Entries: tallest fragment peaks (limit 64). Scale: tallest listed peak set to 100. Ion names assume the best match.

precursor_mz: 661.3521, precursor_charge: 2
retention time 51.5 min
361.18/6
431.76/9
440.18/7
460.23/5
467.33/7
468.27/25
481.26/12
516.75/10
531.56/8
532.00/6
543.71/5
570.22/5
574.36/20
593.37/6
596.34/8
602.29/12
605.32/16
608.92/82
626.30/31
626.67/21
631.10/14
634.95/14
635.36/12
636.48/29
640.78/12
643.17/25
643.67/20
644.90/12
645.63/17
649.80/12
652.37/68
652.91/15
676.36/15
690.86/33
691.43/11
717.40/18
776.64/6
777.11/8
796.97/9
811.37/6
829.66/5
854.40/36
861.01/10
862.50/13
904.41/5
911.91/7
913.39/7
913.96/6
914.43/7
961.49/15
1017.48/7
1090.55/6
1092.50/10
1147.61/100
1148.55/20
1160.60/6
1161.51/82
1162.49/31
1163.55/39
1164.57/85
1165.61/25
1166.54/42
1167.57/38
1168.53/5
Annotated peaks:
361.18 y3
431.76 b4++
440.18 a1
460.23 y4
468.27 b1
481.26 b5++
516.75 b6++
574.36 b7++
605.32 b2
652.37 parent-H2O++
676.36 b3
717.40 y6
854.40 y7
862.50 b4
961.49 b5
1147.61 b7
1148.55 b7 iso1
Putative peptide: (+304.21)-YHAWVADR (secure, 99%)
Modifications: a TMTpro tag on the N-terminus; Chemical formula: C55[13C]7H89N15[15N]2O15; Theoretical neutral mass: 1320.6900 Da; Explained intensity: 31%; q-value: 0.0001; Protein's organism: Streptomyces formicae; Residues the ladder does not order: none

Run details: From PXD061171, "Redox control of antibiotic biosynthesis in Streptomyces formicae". The analysed material came from Streptomyces formicae. The sample: material: whole-cell biomass; medium: SFM agar; time: 5 days growth. The peptides result from digestion with trypsin. Note that the data were acquired on Orbitrap Eclipse with CID fragmentation. Fragment tolerance: 0.5 m/z.